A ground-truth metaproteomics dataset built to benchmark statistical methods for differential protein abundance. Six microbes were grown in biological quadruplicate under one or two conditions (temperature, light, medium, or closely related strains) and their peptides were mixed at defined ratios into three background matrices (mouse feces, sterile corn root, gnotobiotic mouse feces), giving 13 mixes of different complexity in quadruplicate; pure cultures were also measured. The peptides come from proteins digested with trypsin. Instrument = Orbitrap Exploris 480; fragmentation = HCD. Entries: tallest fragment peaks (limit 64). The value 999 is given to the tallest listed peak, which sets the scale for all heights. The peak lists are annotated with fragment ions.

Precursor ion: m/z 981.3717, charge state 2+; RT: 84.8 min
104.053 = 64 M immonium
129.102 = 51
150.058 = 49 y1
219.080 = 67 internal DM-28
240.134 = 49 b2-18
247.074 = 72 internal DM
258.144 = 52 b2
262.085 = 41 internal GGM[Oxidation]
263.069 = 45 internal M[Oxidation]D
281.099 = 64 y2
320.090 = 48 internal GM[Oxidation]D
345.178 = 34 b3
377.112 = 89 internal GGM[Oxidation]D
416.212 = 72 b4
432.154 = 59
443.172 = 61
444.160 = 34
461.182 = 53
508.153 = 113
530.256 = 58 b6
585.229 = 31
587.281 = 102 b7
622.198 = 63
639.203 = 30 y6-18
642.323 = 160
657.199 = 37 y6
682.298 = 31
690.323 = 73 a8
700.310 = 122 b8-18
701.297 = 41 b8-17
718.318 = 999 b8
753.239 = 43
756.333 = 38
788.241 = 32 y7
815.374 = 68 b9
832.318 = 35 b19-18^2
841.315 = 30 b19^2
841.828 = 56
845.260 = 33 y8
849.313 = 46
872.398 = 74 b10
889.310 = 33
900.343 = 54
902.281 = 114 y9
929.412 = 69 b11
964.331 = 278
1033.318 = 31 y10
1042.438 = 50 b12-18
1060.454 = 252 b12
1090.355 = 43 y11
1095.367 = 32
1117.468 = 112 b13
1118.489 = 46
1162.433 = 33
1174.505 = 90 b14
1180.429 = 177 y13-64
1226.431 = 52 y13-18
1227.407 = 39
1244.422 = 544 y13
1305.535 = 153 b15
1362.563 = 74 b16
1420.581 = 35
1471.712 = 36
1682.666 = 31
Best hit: KESAGGGMPGGMGGMGGM[Oxidation]DMM
Chance of being right: 0.98
PTMs: oxidation on M18
Mass error: +0.4 ppm
Intensity explained: 74%
Bonds covered: 16 of 20
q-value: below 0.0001
Order not shown by the fragments: K1-E2, G17-D19